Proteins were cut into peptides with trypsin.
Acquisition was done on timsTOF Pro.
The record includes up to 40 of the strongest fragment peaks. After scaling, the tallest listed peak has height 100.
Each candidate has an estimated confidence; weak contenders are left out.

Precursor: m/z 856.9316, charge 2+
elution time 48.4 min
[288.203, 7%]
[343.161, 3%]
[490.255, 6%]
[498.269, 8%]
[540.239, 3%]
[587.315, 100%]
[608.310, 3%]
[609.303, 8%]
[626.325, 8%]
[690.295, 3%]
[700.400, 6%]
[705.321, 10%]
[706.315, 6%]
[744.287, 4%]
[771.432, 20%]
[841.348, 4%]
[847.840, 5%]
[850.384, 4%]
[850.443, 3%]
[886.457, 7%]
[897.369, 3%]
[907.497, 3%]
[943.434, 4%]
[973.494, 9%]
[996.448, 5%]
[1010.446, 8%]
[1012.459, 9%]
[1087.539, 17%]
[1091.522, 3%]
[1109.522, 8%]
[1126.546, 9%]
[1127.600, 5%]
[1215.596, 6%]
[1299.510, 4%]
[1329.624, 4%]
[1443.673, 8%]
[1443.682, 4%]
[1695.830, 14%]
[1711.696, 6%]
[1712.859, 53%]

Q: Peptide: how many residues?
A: 16 residues in total.

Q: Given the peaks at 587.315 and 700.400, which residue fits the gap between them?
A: A difference of 113.085 is observed; it matches leucine or isoleucine (L/I), residue mass 113.084.

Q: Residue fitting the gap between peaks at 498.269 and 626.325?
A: The match is glutamine (Q): gap 128.056, residue mass 128.059.

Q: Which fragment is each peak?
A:
- y2 +LR, 288.203
- y4 +SD, 490.255
- y5 +P, 587.315
- y6 +I, 700.400
- y7 +A, 771.432
- y8 +D, 886.457
- y9 +S, 973.494
- y10 +N, 1087.539
- y11 +Q, 1215.596
- y11 2+, 608.310
- y12 +N, 1329.624
- y13 +N, 1443.682
- b5, 498.269
- b6 +Q, 626.325
- b11, 1126.546
- b6-NH3, 609.303
- b10-NH3, 996.448
- b11-NH3, 1109.522
- precursor, 1712.859

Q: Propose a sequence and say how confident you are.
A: VGINNQNSDAIPSDLR
P(correct): 99%
Other contenders: none in contention

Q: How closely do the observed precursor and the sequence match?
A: Calculation gives m/z 856.9317, hence an error of -0.2 ppm.

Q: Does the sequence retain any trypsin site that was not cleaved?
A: It has none.

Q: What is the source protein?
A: Vitamin K-dependent protein S (pros1, A0A8C9YEC7, Sander lucioperca), residues 124 to 139.